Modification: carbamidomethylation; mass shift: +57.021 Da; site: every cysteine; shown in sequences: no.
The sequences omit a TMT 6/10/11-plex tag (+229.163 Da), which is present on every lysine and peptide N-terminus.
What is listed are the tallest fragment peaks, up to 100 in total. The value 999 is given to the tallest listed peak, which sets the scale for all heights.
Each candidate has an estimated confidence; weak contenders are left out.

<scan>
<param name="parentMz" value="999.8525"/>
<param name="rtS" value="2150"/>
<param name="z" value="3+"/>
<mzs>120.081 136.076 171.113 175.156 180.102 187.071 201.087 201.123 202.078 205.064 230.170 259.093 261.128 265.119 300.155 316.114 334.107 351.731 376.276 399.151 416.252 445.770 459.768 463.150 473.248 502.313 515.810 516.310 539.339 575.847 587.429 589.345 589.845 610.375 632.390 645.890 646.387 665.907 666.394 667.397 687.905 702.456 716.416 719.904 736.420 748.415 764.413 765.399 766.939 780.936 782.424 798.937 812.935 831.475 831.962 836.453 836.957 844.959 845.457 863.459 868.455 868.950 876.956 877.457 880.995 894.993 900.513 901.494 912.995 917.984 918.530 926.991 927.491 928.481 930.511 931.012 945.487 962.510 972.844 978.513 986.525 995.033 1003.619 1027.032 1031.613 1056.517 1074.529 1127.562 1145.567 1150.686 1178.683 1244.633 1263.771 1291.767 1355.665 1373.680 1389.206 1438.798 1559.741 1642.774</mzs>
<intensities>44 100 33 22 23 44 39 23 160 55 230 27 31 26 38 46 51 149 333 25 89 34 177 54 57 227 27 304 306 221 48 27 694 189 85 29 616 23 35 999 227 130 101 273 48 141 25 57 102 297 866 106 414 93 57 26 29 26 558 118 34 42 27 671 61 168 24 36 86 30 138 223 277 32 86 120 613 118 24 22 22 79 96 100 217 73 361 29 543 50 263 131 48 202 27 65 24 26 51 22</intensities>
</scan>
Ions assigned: 376.276: y(1) +K, 539.339: y(2) +Y, 610.375: y(3) +A, 667.397: y(4) +G, 782.424: y(5) +N[Deamidated], 945.487: y(6) +Y, 473.248: y(6)++, 1074.529: y(7) +E, 1145.567: y(8) +A, 1244.633: y(9) +V, 1373.680: y(10) +E, 1559.741: y(12) +GE, 587.429: b(1) +K, 702.456: b(2) +D, 351.731: b(2)++, 416.252: b(3)++ +E, 918.530: b(4) +S, 459.768: b(4)++, 1031.613: b(5) +I, 516.310: b(5)++, 1438.798: b(8) +YLM, 719.904: b(8)++, 748.415: b(9)++ +G, 812.935: b(10)++ +E, 877.457: b(11)++ +E, 926.991: b(12)++ +V, 962.510: b(13)++ +A, 1027.032: b(14)++ +E, 765.399: y(5)-NH3, 1056.517: y(7)-H2O, 1127.562: y(8)-H2O, 1355.665: y(10)-H2O, 900.513: b(4)-H2O, 901.494: b(4)-NH3, 868.455: b(11)-H2O++, 868.950: b(11)-NH3++, 917.984: b(12)-H2O++, 1003.619: a(5), 171.113: int VA, 187.071: int GE, 201.087: int AE, 201.123: int SI, 259.093: int EE, 300.155: int EVA, 316.114: int GEE, 136.076: immonium Y, 230.170: cleaved tag, 927.491: b(12)++ isotope
Peptide call: KDESIYLMGEEVAEYN[Deamidated]GAYK
Match confidence: 99%
Next best: nothing close
Mods: deamidation on N16
Elemental formula: C126[13C]12H212N25[15N]3O43S
Theoretical neutral mass: 2996.5297 Da
Intensity explained: 62%
Cleavages seen: 17 of 19
Observed mass: 2996.536 Da

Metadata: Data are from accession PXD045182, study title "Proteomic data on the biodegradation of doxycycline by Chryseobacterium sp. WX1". Taxonomy: Chryseobacterium sp. P567. Peptides were generated by digestion with trypsin. The instrument in this experiment was Orbitrap Exploris 480; ions were fragmented by HCD.